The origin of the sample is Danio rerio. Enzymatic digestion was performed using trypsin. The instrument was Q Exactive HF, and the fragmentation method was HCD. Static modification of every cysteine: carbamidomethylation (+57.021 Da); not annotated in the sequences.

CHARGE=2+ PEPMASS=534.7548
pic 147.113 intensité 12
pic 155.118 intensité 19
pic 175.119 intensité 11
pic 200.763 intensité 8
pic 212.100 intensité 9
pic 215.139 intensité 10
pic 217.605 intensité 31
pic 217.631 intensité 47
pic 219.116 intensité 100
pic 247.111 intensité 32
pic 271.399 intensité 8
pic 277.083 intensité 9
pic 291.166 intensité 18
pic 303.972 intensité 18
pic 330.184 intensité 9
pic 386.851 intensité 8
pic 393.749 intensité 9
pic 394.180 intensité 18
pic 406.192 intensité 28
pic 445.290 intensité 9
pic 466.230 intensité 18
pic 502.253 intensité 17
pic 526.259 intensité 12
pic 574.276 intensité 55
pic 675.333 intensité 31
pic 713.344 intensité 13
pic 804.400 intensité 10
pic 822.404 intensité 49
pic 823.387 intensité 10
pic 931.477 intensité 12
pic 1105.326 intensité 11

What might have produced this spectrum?
M(+15.99)VFTPADGSK [very high, 99%]

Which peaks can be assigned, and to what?
y1 147.113 | a2 219.116 | b2 247.111 | y3 291.166 | b3-64 330.184 | b3 394.180 | y4 406.192 | y6 574.276 | y7 675.333 | y8-18 804.400 | y8 822.404

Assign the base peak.
The ion a2 accounts for m/z 219.116: the first 2 residues (MV), charge 1+, minus CO.

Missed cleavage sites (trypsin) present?
None present.

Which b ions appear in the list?
b2 and b3.